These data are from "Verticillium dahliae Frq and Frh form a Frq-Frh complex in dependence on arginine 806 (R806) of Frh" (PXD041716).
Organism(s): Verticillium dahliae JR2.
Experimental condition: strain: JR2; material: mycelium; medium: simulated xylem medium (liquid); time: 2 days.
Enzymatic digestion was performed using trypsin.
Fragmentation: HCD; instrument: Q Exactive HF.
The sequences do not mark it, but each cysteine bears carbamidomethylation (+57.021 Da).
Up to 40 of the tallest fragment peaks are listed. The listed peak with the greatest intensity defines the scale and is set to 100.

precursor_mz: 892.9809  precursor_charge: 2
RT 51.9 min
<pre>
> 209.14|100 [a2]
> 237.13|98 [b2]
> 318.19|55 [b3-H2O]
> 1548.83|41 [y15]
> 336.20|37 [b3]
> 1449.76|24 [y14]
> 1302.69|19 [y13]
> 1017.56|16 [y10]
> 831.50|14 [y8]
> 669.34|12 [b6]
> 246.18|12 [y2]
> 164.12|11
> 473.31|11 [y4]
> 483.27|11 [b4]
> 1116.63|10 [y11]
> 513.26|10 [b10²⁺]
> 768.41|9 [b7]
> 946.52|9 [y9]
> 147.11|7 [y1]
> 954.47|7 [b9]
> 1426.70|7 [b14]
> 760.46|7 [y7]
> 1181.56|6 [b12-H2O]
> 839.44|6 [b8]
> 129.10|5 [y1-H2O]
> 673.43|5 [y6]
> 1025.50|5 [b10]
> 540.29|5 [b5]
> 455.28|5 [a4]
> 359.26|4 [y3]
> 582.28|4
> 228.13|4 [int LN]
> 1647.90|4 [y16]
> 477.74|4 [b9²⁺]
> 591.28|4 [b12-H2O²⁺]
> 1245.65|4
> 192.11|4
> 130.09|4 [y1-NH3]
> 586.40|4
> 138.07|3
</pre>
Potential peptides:
#1 HVVFGEVADASSLNIVK | 0.99
Calculated mass: 1783.9468 Da
Mass error: +0.2 ppm
Protein: Peptidyl-prolyl cis-trans isomerase (BJF96_g9547, A0A2J8BQY5)
Residues: 140-156